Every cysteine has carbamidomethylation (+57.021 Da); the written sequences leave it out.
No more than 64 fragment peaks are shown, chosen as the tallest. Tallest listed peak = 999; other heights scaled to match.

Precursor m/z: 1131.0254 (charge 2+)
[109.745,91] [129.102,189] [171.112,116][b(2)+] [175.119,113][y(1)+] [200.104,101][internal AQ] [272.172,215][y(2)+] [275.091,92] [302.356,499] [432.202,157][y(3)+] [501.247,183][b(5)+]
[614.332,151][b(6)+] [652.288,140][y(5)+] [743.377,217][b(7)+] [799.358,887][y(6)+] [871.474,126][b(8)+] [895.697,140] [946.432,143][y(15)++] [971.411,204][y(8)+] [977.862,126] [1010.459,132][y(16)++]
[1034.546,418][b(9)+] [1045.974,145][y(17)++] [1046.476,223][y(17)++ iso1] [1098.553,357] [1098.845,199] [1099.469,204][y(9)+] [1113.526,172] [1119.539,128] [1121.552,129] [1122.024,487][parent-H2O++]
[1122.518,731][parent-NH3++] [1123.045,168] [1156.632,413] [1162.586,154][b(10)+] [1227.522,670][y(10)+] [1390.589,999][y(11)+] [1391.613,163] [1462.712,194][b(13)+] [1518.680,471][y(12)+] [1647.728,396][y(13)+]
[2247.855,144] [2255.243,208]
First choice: GIAQMLEKYQQGDFGYCPR
Conf.: secure, 99%
Modified residues: only the fixed ones; Molecular formula: C99H149N27O30S2; Precursor mass error: -1.9 ppm; Intensity explained: 71%; Backbone bonds with an ion: 15 of 18; Taxon: Homo sapiens; Precursor neutral mass: 2260.036 Da

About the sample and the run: The sample derives from Homo sapiens. Enzyme: trypsin. Fragmentation: HCD.